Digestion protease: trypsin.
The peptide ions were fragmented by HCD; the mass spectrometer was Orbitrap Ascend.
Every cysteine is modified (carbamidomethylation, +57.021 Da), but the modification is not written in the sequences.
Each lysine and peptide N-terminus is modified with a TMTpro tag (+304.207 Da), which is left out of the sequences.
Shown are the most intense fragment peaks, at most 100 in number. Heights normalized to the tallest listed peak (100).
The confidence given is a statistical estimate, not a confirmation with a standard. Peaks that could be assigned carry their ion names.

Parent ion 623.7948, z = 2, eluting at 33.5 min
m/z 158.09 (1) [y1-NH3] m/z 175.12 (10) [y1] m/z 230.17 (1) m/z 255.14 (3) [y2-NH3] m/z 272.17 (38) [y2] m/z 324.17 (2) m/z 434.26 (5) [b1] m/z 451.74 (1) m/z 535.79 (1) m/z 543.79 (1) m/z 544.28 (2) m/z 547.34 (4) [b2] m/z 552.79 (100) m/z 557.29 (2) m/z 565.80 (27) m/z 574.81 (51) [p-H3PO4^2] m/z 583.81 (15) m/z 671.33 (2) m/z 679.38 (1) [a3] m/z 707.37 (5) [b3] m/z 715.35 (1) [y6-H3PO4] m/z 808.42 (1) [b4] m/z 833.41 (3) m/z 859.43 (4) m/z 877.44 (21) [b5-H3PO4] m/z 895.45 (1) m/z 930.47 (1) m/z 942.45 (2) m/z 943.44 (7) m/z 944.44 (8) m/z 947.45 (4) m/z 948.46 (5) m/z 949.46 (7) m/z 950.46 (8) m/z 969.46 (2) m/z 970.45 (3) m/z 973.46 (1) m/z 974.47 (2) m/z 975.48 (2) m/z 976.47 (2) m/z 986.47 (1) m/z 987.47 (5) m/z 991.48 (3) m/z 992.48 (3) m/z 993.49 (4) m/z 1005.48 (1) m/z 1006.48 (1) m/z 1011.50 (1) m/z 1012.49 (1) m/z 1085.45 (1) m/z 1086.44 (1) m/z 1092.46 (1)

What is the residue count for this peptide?
The peptide has 7 residues.

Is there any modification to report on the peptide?
Modified: yes (phosphorylation on S5).

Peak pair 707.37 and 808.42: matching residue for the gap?
The spacing comes out at 101.05. That corresponds to threonine (T), residue mass 101.05.

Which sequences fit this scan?
ELCTS[+79.9663]PR (99%)

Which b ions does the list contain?
b1, b2, b3 and b4.

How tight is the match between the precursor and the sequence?
Theoretical m/z = 623.7947, thus error = +0.1 ppm.